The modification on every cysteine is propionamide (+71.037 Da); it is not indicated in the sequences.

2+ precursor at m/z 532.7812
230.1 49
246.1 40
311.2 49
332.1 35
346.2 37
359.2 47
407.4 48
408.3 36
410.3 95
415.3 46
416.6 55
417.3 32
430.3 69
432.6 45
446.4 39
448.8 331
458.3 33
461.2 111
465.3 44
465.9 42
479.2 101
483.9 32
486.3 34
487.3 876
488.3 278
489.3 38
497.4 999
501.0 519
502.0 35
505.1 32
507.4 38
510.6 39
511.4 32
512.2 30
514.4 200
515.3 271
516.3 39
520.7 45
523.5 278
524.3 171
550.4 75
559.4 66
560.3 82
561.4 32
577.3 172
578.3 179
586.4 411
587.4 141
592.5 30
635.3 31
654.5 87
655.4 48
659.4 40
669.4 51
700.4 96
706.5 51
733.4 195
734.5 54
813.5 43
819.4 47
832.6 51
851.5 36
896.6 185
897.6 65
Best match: APYM[+15.9949]VGALAR
Reliability: 0.99
Could also be: none in contention
Modifications: oxidation on M4 | Calculated monoisotopic mass: 1063.5485 Da | Mass error: -0.6 ppm | Bond coverage: 8 of 9 | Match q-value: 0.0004
Annotation:
230.1 49 n/a
246.1 40 n/a
311.2 49 n/a
332.1 35 b3
346.2 37 n/a
359.2 47 y3
407.4 48 n/a
408.3 36 n/a
410.3 95 n/a
415.3 46 n/a
416.6 55 n/a
417.3 32 n/a
430.3 69 y4
432.6 45 n/a
446.4 39 n/a
448.8 331 y8(2+)
458.3 33 n/a
461.2 111 b4-H2O
465.3 44 n/a
465.9 42 n/a
479.2 101 b4
483.9 32 n/a
486.3 34 n/a
487.3 876 y5
488.3 278 y5 isotope
489.3 38 n/a
497.4 999 y9(2+)
501.0 519 n/a
502.0 35 n/a
505.1 32 n/a
507.4 38 n/a
510.6 39 n/a
511.4 32 n/a
512.2 30 n/a
514.4 200 n/a
515.3 271 n/a
516.3 39 n/a
520.7 45 n/a
523.5 278 n/a
524.3 171 n/a
550.4 75 n/a
559.4 66 n/a
560.3 82 b5-H2O
561.4 32 b5-H2O isotope
577.3 172 n/a
578.3 179 b5
586.4 411 y6
587.4 141 y6 isotope
592.5 30 n/a
635.3 31 b6
654.5 87 n/a
655.4 48 n/a
659.4 40 n/a
669.4 51 n/a
700.4 96 n/a
706.5 51 n/a
733.4 195 y7
734.5 54 y7 isotope
813.5 43 n/a
819.4 47 b8
832.6 51 n/a
851.5 36 n/a
896.6 185 y8
897.6 65 y8 isotope

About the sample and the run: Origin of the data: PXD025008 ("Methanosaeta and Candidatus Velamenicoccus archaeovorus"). The enzyme used for digestion was trypsin. The fragmentation method was CID, and the measurements were made on LTQ Orbitrap Velos. Low-resolution MS/MS; allow 0.5 m/z on fragment masses.